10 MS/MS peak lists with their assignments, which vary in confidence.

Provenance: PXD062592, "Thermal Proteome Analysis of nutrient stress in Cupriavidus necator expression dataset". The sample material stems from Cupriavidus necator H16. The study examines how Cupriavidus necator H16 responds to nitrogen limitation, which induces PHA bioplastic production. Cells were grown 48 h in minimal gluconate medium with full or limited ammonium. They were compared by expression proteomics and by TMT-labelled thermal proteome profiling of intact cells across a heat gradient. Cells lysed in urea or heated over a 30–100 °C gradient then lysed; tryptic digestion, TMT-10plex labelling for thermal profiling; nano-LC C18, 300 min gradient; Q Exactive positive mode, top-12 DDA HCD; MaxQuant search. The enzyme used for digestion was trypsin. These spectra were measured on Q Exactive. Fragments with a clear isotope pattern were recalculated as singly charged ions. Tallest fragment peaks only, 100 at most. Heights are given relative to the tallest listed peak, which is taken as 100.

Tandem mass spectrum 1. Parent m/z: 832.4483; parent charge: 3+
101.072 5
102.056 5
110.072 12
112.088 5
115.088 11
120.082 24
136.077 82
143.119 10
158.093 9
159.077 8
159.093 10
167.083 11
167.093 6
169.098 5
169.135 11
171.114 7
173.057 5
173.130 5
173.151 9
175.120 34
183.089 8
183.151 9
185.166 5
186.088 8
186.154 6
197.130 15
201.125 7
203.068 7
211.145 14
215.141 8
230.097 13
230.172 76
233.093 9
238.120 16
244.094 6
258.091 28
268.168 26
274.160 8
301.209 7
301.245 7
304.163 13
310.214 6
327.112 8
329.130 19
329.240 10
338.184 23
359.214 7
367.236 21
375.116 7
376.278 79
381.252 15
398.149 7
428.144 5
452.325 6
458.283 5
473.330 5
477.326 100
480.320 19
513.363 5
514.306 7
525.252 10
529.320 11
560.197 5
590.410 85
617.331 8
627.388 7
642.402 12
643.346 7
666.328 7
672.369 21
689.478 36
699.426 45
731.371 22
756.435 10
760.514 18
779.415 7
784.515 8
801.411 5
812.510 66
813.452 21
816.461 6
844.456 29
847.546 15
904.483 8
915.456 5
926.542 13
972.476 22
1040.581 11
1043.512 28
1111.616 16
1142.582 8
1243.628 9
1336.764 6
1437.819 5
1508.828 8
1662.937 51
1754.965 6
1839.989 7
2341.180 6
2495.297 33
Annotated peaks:
102.056	immonium E
120.082	immonium F
136.077	immonium Y
183.151	a2
211.145	b2
230.172	whole tag
244.094	internal AGD
268.168	internal PVA
310.214	b3
367.236	internal PVAV
375.116	internal GDSD
376.278	y1
381.252	b4
452.325	a5
477.326	y2
480.320	b5
514.306	internal PVAVF
590.410	y3
627.388	b6
643.346	internal PVAVFE
689.478	y4
756.435	b7
760.514	y5
813.452	b8
847.546	y6
926.542	b9
1040.581	b10
1111.616	b11
ID: IPVAVFEGINAGDSDYSAVITK(tmt)
Match confidence: 99%
Modifications: a TMT 6/10/11-plex tag on K22
Theoretical neutral mass: 2494.3158 Da
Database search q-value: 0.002
Neutral mass: 2494.323 Da

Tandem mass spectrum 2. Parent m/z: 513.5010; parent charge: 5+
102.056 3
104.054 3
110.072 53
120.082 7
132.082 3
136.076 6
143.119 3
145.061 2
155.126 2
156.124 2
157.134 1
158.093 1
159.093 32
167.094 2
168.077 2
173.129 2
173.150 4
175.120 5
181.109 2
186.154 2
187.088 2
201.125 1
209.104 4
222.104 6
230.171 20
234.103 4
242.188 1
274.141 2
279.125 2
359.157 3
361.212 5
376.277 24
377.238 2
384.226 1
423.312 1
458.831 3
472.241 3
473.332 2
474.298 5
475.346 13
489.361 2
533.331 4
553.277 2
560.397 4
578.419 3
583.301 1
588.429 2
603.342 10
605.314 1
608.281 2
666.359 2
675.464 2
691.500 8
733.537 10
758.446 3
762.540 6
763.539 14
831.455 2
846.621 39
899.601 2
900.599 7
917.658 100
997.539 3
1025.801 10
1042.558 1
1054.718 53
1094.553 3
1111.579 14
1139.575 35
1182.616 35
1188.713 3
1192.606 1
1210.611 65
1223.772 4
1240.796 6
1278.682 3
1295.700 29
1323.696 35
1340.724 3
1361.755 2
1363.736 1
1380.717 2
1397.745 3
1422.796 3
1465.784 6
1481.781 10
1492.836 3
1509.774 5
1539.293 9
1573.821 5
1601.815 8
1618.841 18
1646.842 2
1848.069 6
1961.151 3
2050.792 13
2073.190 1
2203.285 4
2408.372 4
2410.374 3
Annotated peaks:
102.056	immonium E
104.054	immonium M
110.072	immonium H
159.093	immonium W
181.109	internal HA-CO
209.104	internal HA
230.171	whole tag
361.212	b1
376.277	y1
474.298	b2
603.342	b3
733.537	y2
831.455	b5
846.621	y3
917.658	y4
1054.718	y5
1111.579	a7
1139.575	b7
1182.616	a8
1192.606	b8-H2O
1210.611	b8
1223.772	y6-NH3
1240.796	y6
1295.700	a9
1323.696	b9
1481.781	a10
1509.774	b10
1618.841	a11
1646.842	b11
1848.069	y11
1961.151	y12
2073.190	y13-NH3
2203.285	y14
ID: (tmt)-MIELDH(cam)NALWHALK(tmt)K(tmt)
Match confidence: 75%
Neutral mass: 2562.469 Da

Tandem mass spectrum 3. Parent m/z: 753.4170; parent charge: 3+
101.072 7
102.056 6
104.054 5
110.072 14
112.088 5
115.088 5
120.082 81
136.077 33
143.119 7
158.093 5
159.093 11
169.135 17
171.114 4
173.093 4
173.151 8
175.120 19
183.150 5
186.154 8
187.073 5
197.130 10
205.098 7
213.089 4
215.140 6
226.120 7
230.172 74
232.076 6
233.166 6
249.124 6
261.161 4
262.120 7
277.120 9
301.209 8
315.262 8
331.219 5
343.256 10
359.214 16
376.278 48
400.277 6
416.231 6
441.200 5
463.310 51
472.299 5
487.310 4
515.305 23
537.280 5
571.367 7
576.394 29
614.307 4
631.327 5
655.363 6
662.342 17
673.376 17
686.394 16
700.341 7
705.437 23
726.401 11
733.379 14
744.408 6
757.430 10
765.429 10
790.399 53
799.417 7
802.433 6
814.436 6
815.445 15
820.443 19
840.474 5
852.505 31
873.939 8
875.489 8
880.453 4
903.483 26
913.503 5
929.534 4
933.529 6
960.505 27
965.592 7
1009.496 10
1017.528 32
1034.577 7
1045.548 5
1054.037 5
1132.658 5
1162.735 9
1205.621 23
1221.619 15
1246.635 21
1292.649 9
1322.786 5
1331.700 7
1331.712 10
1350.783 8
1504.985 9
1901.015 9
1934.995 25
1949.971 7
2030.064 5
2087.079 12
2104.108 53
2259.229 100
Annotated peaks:
102.056	immonium E
104.054	immonium M
120.082	immonium F
230.172	whole tag
262.120	internal GGF
331.219	a1
359.214	b1
376.278	y1
463.310	y2
487.310	a3
515.305	b3
576.394	y3
662.342	b4
705.437	y4
726.401	b6-CH4SO
733.379	b5
790.399	b6
852.505	y5
875.489	a7
903.483	b7
960.505	b8
965.592	y6
1017.528	b9
1221.619	b11
1292.649	b12
ID: (tmt)-EGVM(ox)AGIGGFGALFELSK(tmt) picked at isotope +1
Match confidence: 99%
Modifications: a TMT 6/10/11-plex tag on the N-terminus, oxidation on M4 and a TMT 6/10/11-plex tag on K18
Theoretical neutral mass: 2256.2230 Da
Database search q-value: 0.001
Neutral mass: 2257.229 Da (M+1 peak)

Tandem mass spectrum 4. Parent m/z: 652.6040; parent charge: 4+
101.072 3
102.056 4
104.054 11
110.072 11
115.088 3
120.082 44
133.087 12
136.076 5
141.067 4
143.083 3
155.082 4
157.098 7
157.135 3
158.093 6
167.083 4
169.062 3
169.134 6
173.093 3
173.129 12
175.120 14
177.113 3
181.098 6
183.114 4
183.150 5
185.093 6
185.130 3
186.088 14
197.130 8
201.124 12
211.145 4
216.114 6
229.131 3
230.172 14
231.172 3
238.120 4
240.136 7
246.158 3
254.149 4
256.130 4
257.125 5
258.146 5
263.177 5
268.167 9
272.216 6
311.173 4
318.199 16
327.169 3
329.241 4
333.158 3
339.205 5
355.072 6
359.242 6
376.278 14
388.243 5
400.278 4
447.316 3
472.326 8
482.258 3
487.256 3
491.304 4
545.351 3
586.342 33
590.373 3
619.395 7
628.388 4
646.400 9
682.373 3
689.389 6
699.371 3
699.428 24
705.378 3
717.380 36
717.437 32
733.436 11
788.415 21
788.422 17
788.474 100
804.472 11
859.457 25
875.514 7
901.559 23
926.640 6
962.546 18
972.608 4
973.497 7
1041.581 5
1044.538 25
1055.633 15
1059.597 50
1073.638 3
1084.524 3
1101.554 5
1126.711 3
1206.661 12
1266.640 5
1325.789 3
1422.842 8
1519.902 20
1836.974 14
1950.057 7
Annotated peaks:
102.056	immonium E
104.054	immonium M
120.082	immonium F
158.093	y1-NH3
175.120	y1
229.131	y2-NH3
230.172	whole tag
238.120	internal PSA-H2O
240.136	internal GVT-H2O
246.158	y2
256.130	internal PSA
257.125	internal AAN
258.146	internal GVT
327.169	internal PSAA
329.241	b1
333.158	internal ANF
359.242	y3
400.278	b2
472.326	y4
586.342	b4
619.395	y5
689.389	a5
699.371	b5-H2O
717.380	b5
733.436	y6
788.415	b6
804.472	y7
859.457	b7
875.514	y8
962.546	y9
973.497	b8
1041.581	y10-H2O
1044.538	b9
1059.597	y10
1084.524	b10-NH3
1101.554	b10
1206.661	y11
ID: (tmt)-VAEGMAANAGVTVFPSAANFLLAR picked at isotope +1
Match confidence: 99%
Modifications: a TMT 6/10/11-plex tag on the N-terminus
Theoretical neutral mass: 2605.3889 Da
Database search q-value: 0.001
Neutral mass: 2606.387 Da (M+1 peak)

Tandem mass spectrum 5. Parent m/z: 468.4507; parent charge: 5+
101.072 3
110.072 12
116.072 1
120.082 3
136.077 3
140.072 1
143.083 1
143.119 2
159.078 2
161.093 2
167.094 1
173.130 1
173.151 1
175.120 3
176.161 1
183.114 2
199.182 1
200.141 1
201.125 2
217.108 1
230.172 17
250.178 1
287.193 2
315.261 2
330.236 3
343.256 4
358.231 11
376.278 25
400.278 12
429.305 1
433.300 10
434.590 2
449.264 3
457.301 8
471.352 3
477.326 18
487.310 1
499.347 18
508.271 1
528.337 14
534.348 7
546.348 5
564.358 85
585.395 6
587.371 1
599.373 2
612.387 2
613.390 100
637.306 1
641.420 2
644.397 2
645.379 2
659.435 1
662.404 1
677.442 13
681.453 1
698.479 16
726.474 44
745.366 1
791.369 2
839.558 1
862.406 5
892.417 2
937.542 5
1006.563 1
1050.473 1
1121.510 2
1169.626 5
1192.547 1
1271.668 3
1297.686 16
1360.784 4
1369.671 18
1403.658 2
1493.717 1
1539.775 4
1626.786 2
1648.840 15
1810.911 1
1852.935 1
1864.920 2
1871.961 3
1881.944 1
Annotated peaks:
101.072	immonium Q
110.072	immonium H
136.077	immonium Y
230.172	whole tag
287.193	b1
330.236	a2
358.231	b2
376.278	y1
429.305	a3
433.300	y2
457.301	b3
528.337	b4
534.348	y3
599.373	b5
644.397	y4-H2O
645.379	y4-NH3
662.404	y4
1169.626	p²⁺
1369.671	b12
1539.775	b14
1626.786	y13
1810.911	y15
1864.920	y16-NH3
1881.944	y16
ID: (tmt)-GAVAALGINYGDLGHQTGK(tmt) + a calcium ion in place of two protons (+37.947 Da) (site open)
Match confidence: 90%
Neutral mass: 2337.217 Da

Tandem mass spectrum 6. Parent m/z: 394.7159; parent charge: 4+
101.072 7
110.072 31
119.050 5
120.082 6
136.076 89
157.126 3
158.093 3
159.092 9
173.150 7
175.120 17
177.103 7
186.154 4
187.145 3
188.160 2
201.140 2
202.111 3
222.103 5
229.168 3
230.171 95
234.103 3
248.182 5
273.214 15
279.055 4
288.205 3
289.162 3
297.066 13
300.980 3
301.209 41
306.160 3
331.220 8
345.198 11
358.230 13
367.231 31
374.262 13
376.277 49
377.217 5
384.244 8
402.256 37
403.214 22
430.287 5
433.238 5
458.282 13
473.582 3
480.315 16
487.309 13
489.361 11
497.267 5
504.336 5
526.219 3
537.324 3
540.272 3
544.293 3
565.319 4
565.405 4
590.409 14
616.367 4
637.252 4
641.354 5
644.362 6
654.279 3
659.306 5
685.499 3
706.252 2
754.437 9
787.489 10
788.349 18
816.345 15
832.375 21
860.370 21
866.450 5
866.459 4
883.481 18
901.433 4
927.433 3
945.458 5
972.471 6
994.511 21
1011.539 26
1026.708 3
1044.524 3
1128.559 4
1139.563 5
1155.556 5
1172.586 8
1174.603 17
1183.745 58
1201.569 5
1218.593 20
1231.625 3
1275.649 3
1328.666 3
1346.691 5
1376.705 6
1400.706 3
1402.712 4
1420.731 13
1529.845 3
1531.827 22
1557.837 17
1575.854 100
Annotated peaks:
101.072	immonium Q
136.076	immonium Y
230.171	whole tag
273.214	a1
301.209	b1
374.262	a2
376.277	y1
384.244	b2-H2O
402.256	b2
433.238	y5-H2O²⁺
487.309	y2-NH3
497.267	y6-H2O²⁺
504.336	y2
537.324	a3
565.319	b3
832.375	a5
860.370	b5
866.450	y5-NH3
883.481	y5
994.511	y6-NH3
1011.539	y6
1174.603	y7
1275.649	y8
1575.854	p
ID: (tmt)-ATYQEIVQK(tmt) + a calcium ion in place of two protons (+37.947 Da) (site open)
Match confidence: 90%
Neutral mass: 1574.834 Da

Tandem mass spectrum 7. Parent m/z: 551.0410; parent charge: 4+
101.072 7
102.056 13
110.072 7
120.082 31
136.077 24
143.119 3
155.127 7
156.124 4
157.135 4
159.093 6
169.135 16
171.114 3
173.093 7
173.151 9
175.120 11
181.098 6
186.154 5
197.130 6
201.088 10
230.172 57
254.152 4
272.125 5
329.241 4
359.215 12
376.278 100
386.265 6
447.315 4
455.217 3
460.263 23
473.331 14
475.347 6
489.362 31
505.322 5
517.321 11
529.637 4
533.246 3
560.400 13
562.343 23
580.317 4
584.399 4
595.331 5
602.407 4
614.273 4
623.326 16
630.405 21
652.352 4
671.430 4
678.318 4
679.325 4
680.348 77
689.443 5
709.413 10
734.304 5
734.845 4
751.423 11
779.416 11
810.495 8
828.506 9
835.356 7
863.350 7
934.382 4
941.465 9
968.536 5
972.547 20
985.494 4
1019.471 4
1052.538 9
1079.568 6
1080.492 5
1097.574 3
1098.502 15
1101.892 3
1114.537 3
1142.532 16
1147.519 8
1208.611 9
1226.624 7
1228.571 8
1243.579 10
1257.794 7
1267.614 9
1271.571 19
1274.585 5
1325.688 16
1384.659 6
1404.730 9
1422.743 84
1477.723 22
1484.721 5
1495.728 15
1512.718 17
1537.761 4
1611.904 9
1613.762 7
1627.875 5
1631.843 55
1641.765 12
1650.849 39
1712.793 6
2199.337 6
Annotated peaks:
101.072	immonium Q
102.056	immonium E
136.077	immonium Y
169.135	internal VP-CO
173.093	internal EA-CO
197.130	internal VP
201.088	internal EA
230.172	whole tag
254.152	internal GVP
359.215	b1
376.278	y1
460.263	b2
489.362	y2
560.400	y3
595.331	a3
623.326	b3
652.352	a4
671.430	y4-H2O
680.348	b4
689.443	y4
734.304	internal PVE(ca)EIQ
751.423	a5
779.416	b5
1114.537	a8
1142.532	b8
1208.611	y8-H2O
1226.624	y8
1243.579	a9
1271.571	b9
1325.688	y9
1384.659	b10
1404.730	y10-H2O
1422.743	y10
1484.721	a11
1512.718	b11
1613.762	a12
1641.765	b12
1712.793	b13
ID: (tmt)-ETYGVPVEEIQEAIK(tmt) with a calcium ion in place of two protons (+37.947 Da); the site is not settled
Match confidence: 90%
Neutral mass: 2200.135 Da

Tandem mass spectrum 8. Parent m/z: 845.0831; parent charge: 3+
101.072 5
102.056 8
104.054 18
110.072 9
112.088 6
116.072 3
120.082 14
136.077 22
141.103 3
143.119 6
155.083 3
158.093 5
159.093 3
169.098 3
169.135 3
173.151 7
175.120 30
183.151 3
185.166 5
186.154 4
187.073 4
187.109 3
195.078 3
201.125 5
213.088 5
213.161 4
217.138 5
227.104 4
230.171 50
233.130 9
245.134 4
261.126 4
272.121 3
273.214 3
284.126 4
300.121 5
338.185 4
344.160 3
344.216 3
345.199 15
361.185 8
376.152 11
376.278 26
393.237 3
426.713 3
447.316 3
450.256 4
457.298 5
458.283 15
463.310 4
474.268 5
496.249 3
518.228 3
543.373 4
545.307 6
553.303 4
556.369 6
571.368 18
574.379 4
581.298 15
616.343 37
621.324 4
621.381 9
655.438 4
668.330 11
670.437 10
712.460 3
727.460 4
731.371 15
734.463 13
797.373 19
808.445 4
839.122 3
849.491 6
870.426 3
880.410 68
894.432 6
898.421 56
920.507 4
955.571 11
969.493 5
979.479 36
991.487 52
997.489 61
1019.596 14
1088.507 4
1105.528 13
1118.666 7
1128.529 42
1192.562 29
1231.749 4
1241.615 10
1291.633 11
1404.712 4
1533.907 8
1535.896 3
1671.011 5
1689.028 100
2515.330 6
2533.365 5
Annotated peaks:
102.056	immonium E
104.054	immonium M
112.088	immonium R-NH3
136.077	immonium Y
158.093	y1-NH3
169.098	internal VS-H2O
175.120	y1
185.166	internal LV-CO
187.073	internal DA
187.109	internal VS
201.125	internal TV
213.161	internal LV
217.138	internal ML-CO
230.171	whole tag
233.130	internal PY-CO
245.134	internal ML
261.126	internal PY
344.160	y3-NH3
361.185	y3
376.152	internal PYD
393.237	b1
450.256	b2
474.268	y4
496.249	y9²⁺
518.228	internal PYDAA
545.307	y5
553.303	a3
581.298	b3
616.343	y6
668.330	b4
731.371	y7
797.373	b5
870.426	a6
880.410	b6-H2O
894.432	y8
898.421	b6
969.493	a7
979.479	b7-H2O
991.487	y9
997.489	b7
1088.507	y10-NH3
1105.528	y10
1128.529	b8
1192.562	y11
1241.615	b9
1291.633	y12
1404.712	y13
ID: (tmt)-YGMSETVMLVSNPYDAALGER picked at isotope +1
Match confidence: 99%
Modifications: a TMT 6/10/11-plex tag on the N-terminus
Theoretical neutral mass: 2531.2239 Da
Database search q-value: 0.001
Neutral mass: 2532.227 Da (M+1 peak)

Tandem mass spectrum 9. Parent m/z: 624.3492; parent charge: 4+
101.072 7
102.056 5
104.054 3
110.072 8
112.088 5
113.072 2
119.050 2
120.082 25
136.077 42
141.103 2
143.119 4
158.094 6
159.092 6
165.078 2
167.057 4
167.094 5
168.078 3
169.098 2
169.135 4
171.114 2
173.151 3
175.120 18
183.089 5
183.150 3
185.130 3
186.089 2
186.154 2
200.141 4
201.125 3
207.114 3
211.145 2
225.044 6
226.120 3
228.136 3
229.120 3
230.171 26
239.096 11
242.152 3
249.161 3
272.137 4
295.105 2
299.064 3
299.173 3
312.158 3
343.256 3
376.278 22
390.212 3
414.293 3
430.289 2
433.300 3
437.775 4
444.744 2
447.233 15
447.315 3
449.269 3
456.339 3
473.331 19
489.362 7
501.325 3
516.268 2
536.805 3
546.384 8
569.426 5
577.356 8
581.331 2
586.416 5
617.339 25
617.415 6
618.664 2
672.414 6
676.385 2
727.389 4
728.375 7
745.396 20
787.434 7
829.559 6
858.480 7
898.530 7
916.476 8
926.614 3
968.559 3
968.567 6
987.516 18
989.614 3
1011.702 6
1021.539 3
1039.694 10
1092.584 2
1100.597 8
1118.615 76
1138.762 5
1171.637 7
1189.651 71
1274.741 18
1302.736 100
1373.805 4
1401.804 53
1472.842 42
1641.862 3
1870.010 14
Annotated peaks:
101.072	immonium Q
102.056	immonium E
112.088	immonium R-NH3
136.077	immonium Y
143.119	internal VA-CO
158.094	y1-NH3
171.114	internal VA
175.120	y1
185.130	internal AL
186.089	internal QG
228.136	internal GLG
230.171	whole tag
242.152	internal LQ
272.137	y2-NH3
299.173	internal LQG
390.212	y3
437.775	b4²⁺
447.233	y4
617.339	y6
727.389	y7-H2O
728.375	y7-NH3
745.396	y7
858.480	y8
1021.539	y9
1092.584	y10
1100.597	b6-H2O
1118.615	b6
1171.637	b7-H2O
1189.651	b7
1274.741	a8
1302.736	b8
1373.805	a9
1401.804	b9
1472.842	b10
ID: (tmt)-GK(tmt)TEEDALVAYLQGLGTNR picked at isotope +1
Match confidence: 99%
Modifications: a TMT 6/10/11-plex tag on the N-terminus and a TMT 6/10/11-plex tag on K2
Theoretical neutral mass: 2492.3640 Da
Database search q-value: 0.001
Neutral mass: 2493.368 Da (M+1 peak)

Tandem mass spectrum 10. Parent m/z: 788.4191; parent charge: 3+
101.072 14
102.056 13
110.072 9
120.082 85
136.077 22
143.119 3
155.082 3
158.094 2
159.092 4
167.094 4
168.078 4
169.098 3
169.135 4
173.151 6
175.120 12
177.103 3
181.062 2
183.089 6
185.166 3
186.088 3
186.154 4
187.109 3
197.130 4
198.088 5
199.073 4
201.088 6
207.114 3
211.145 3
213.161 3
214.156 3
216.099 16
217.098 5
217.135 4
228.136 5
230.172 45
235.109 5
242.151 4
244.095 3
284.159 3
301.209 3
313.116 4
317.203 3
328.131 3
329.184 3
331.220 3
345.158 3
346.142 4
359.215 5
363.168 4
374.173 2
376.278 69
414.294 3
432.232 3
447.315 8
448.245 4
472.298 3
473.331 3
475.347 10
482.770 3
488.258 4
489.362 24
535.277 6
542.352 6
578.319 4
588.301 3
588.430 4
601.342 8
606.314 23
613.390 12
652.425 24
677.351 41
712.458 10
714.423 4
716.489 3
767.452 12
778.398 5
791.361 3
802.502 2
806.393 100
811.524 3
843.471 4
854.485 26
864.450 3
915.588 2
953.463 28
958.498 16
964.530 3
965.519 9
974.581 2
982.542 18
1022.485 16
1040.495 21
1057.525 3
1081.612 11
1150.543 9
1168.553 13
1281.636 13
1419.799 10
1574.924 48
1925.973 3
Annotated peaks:
101.072	immonium Q
102.056	immonium E
120.082	immonium F
136.077	immonium Y
185.166	internal LV-CO
198.088	internal SQ-H2O
201.088	internal AE
207.114	internal FS-CO
213.161	internal LV
214.156	internal QL-CO
216.099	internal SQ
217.098	internal FS-H2O
228.136	internal VQ
230.172	whole tag
235.109	internal FS
242.151	internal QL
317.203	b1
329.184	internal SQL
345.158	internal FSQ-H2O
363.168	internal FSQ
376.278	y1
448.245	b2
482.770	y6-H2O²⁺
489.362	y2
535.277	b3
578.319	a4
588.301	b4-H2O
606.314	b4
652.425	y3
677.351	b5
767.452	y4
778.398	a6
806.393	b6
854.485	y5
953.463	b7
964.530	y6-H2O
965.519	y6-NH3
982.542	y6
1022.485	b8-H2O
1040.495	b8
1081.612	y7
1150.543	b9-H2O
1168.553	b9
1281.636	b10
ID: (tmt)-SMSAAEFSQLVQSDYLK(tmt) picked at isotope +1
Match confidence: 99%
Modifications: a TMT 6/10/11-plex tag on the N-terminus and a TMT 6/10/11-plex tag on K17
Theoretical neutral mass: 2361.2292 Da
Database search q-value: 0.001
Neutral mass: 2362.235 Da (M+1 peak)